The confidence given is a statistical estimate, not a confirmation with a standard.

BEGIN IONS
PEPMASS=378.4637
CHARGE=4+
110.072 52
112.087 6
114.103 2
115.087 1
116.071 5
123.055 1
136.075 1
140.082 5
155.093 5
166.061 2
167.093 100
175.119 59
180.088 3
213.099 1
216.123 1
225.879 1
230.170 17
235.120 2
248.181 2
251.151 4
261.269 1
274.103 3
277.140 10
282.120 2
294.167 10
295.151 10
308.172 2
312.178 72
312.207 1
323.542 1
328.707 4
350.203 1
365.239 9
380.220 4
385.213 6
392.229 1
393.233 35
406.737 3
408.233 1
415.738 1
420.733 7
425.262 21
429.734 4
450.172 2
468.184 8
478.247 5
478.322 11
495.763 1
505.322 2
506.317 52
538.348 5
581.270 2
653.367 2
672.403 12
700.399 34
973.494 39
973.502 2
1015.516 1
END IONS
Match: [+229.1629]-YIH[+57.0215]SADIIHR
ID confidence: strong
Share of listed intensity explained: 74%
Bond coverage: 8 of 9
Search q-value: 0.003
Protein's organism: Homo sapiens
Order not shown by the fragments: S4-A5
Identified fragments: immonium H = 110.072; immonium R-NH3 = 112.087; immonium Y = 136.075; y1 = 175.119; tag ion = 230.170; internal IH = 251.151; internal SAD = 274.103; internal H[+57.0215]S = 282.120; y2-H2O = 294.167; y2-NH3 = 295.151; internal IH[+57.0215] = 308.172; y2 = 312.178; a1 = 365.239; b4-H2O 2+ = 385.213; b1 = 393.233; y3-NH3 = 408.233; b5-H2O 2+ = 420.733; y3 = 425.262; b5 2+ = 429.734; internal H[+57.0215]SAD = 468.184; b6-H2O 2+ = 478.247; a2 = 478.322; b2 = 506.317; y4 = 538.348; y5 = 653.367; a3 = 672.403; b3 = 700.399; b6 = 973.494

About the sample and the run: Sample from Homo sapiens. Protein cleavage by trypsin.